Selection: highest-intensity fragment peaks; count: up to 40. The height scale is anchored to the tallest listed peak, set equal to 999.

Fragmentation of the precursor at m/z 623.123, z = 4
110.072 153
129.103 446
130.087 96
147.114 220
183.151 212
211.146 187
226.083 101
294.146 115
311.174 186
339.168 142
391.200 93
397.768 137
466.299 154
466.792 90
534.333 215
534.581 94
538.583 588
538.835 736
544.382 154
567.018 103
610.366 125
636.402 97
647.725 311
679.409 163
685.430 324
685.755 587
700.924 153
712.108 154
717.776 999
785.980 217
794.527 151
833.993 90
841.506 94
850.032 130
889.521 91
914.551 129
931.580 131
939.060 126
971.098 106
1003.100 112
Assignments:
- y19³⁺, 717.776
- y19⁴⁺ M+1, 538.835
- y19⁴⁺, 538.583
- y1-H2O, 129.103
- y18³⁺, 685.430
- y17³⁺, 647.725
- y1, 147.114
- y14²⁺, 785.980
- int(LP-CO), 183.151
- int(LP), 211.146
- a3, 311.174
- y8²⁺, 466.299
- y5, 544.382
- H immonium, 110.072
- y12²⁺, 700.924
- y7, 794.527
- b3, 339.168
- y7²⁺, 397.768
- y8, 931.580
- y15²⁺, 850.032
- y16²⁺, 914.551
- y17²⁺, 971.098
- y15³⁺, 567.018
- b2, 226.083
- y11²⁺, 636.402
- y1-NH3, 130.087
- y15-NH3²⁺, 841.506
Sequence: [Glu->pyro-Glu]-ENLPLLEKGIENLIHHIGIVKK 70% / another sequence or form 30%
Neutral mass: 2488.463 Da

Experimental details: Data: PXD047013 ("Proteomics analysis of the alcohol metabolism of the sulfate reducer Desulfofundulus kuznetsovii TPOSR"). Species sampled: Desulfofundulus sp. TPOSR. Cell pellets sonicated in Tris-HCl, reduced (DTT), denatured (urea), alkylated (acrylamide), protein aggregation capture on magnetic beads, trypsin digestion, C8 cleanup; nanoLC C18 50 min gradient, Orbitrap Exploris 480 MS/MS, label-free quantification. The sample: strain: TPOSR (DSM 110707); genome: GCF_011393055.1; material: cells; treatment: lactate (20 mM) as electron donor; time: mid-exponential phase. The digestion used trypsin. Spectra were recorded on Orbitrap Exploris 480 using HCD fragmentation.